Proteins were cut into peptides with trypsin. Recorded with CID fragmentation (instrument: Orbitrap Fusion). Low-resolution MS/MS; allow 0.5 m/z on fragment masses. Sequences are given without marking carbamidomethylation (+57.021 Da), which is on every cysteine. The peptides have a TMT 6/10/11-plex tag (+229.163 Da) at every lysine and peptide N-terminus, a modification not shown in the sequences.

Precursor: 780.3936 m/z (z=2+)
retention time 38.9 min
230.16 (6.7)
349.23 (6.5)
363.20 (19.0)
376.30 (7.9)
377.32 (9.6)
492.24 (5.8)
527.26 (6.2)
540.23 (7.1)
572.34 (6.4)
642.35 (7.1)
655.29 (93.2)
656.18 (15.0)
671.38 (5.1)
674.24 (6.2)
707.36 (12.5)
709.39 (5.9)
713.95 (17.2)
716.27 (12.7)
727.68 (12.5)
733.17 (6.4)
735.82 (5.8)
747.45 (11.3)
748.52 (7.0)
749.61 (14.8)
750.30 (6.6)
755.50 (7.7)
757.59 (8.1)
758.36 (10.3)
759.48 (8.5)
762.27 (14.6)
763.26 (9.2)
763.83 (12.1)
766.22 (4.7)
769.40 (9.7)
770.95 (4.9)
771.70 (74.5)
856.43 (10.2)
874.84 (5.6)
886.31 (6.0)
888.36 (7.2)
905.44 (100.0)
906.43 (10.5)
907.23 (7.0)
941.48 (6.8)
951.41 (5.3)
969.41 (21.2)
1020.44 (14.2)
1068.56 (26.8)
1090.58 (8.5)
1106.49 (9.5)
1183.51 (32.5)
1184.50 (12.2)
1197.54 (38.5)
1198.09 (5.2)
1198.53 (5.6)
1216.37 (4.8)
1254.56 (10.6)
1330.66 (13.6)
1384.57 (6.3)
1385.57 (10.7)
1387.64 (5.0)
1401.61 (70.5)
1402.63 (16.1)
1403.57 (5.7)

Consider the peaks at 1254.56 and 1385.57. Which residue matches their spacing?
The residue mass of methionine (M) is 131.04, which matches the gap of 131.01.

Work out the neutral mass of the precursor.
1558.773 Da, found by subtracting 1.00728 from the m/z and multiplying the difference by 2.

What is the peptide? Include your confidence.
FYDNSLVEGMR, probability 99%

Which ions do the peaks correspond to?
349.23 a1; 363.20 y3; 377.32 b1; 492.24 y4; 540.23 b2; 655.29 b3; 656.18 b3 13C; 769.40 b4; 771.70 precursor-H2O++; 856.43 b5; 888.36 y8-NH3; 905.44 y8; 906.43 y8 13C; 941.48 a6; 951.41 b6-H2O; 969.41 b6; 1020.44 y9; 1068.56 b7; 1183.51 y10; 1184.50 y10 13C; 1197.54 b8; 1254.56 b9; 1385.57 b10

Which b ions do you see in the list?
b1, b2, b3, b4, b5, b6, b7, b8, b9 and b10.

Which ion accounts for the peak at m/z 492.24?
The peak at m/z 492.24 is y4: the last 4 residues (EGMR), charge 1+.